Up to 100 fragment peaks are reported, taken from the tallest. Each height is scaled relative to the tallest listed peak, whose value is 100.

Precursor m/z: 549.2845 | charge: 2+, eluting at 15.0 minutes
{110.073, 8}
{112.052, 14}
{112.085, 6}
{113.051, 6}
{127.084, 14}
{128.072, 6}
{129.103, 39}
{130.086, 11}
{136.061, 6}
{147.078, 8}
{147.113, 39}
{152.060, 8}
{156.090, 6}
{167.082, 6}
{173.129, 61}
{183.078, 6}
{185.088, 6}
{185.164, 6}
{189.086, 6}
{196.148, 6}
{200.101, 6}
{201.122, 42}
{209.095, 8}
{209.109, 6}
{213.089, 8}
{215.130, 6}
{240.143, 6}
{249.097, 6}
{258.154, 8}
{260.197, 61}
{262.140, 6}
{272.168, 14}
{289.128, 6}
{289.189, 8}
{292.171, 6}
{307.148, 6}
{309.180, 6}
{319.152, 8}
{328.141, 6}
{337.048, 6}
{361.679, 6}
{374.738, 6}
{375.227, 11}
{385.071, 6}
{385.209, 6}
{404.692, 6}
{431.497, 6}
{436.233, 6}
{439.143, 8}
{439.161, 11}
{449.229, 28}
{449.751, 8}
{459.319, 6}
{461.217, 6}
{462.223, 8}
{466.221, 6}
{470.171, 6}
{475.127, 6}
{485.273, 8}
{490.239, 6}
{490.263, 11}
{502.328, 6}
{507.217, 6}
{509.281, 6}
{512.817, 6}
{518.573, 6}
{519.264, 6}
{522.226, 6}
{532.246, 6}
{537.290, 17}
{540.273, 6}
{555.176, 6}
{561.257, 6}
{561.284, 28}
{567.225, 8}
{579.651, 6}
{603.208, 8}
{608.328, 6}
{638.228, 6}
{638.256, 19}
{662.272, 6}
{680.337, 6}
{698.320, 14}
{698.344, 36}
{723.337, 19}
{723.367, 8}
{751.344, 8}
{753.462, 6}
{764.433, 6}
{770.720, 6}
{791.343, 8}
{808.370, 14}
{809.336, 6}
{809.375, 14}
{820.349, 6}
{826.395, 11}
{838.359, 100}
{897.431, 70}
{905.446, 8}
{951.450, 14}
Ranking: {"SLAQHADDLK": 0.99}
Modifications: none
Molecular formula: C46H76N14O17
Share of listed intensity explained: 54%
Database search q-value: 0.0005
Measured neutral mass: 1096.554 Da
Peaks accounted for: 147.113 -> y_1 | 260.197 -> y_2 | 375.227 -> y_3 | 490.239 -> y_4 | 561.284 -> y_5 | 698.344 -> y_6 | 826.395 -> y_7 | 897.431 -> y_8 | 449.229 -> y_8++ | 201.122 -> b_2 | 723.337 -> b_7 | 838.359 -> b_8 | 951.450 -> b_9 | 129.103 -> y_1-H2O | 130.086 -> y_1-NH3 | 680.337 -> y_6-H2O | 809.375 -> y_7-NH3 | 404.692 -> y_7-H2O++ | 519.264 -> b_5-H2O | 820.349 -> b_8-H2O | 173.129 -> a_2 | 540.273 -> precursor-H2O++ | 200.101 -> int AQ | 110.073 -> imm H

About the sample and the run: The sample under study is from Cannabis sativa. The sample: material: hypocotyl; treatment: cadmium + silicon. Protease: trypsin. Instrument = TripleTOF 6600; fragmentation = CID.